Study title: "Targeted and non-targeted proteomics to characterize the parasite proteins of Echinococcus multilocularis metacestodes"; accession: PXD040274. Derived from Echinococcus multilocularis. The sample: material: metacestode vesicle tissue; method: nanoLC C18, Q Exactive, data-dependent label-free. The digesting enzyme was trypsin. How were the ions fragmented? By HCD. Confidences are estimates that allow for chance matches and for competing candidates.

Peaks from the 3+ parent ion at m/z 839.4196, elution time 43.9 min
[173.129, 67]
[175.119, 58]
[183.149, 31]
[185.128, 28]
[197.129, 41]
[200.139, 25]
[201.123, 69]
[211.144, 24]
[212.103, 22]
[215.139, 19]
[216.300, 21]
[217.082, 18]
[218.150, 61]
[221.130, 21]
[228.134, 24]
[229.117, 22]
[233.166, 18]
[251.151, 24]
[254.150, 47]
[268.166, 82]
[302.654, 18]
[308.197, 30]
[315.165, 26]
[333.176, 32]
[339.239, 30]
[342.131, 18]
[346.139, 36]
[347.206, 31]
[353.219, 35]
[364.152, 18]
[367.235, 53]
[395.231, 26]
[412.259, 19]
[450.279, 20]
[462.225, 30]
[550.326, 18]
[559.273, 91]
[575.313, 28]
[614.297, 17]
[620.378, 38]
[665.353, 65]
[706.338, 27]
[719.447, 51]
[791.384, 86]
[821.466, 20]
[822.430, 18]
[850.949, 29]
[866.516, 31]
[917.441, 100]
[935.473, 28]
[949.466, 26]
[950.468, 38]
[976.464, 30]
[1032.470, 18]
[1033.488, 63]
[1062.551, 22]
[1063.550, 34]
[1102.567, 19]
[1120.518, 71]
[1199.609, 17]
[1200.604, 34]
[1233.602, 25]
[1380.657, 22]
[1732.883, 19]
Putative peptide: QVIALC(+57.02)SYPPLLEDPNFPEDAK
Conf.: high, 90%
Competing matches: -
PTMs: carbamidomethylation on C6
Matched intensity: 36%
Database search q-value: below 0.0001
Protein: alanine transaminase (EmuJ_000317500, A0A068XV98)
Residues: 117-138
Order taken from the database: Q1-V2, I3-A4, L5-Y8, P9-E13, P15-N16, A21-K22
Annotated peaks:
200.139 a2
201.123 y2-NH3
218.150 y2
228.134 b2
308.197 PPL internal
315.165 y3-H2O
333.176 y3
342.131 EDP internal
395.231 b4-NH3
412.259 b4
462.225 y4
550.326 PPLLE internal
559.273 y5
665.353 PPLLED internal
706.338 y6
791.384 y14(2+)
917.441 y8
935.473 b8
1032.470 y9